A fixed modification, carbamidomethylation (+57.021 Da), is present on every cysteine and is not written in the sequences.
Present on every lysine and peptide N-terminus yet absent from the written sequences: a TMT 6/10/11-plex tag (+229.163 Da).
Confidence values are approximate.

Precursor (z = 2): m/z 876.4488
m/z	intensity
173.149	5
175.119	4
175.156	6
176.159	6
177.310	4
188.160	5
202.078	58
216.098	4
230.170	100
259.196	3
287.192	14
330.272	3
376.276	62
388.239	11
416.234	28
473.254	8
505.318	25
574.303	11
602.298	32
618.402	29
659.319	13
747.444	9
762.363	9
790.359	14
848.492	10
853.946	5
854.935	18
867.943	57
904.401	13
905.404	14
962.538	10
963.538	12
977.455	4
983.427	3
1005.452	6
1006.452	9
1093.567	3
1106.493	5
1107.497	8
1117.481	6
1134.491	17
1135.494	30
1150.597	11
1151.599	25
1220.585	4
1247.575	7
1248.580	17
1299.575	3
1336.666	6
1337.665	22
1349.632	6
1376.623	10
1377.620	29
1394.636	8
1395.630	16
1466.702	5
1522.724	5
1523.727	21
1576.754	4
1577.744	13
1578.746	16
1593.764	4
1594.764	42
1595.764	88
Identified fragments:
376.276,y1
505.318,y2
618.402,y3
747.444,y4
848.492,y5
962.538,y6
1093.567,y7
1150.597,y8
1336.666,y10
287.192,b1
416.234,b2
473.254,b3
602.298,b4
659.319,b5
790.359,b6
904.401,b7
1005.452,b8
1134.491,b9
1247.575,b10
1376.623,b11
259.196,a1
388.239,a2
574.303,a4
762.363,a6
977.455,a8
1106.493,a9
230.170,whole tag
905.404,b7 M+1
963.538,y6 M+1
Candidate: GEGEGMNTELEK
Posterior probability: 99%
Mods: only the fixed ones | Formula: C67[13C]8H124N16[15N]2O27S | Precursor error: +1.0 ppm | Share of listed intensity explained: 47%

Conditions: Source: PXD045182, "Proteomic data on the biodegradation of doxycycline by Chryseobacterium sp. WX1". The sample comes from Chryseobacterium sp. P567. Sample details: strain: WX1; material: cells; time: 24 h; medium: doxycycline degradation medium. Protein cleavage by trypsin. Setup: Orbitrap Exploris 480, HCD.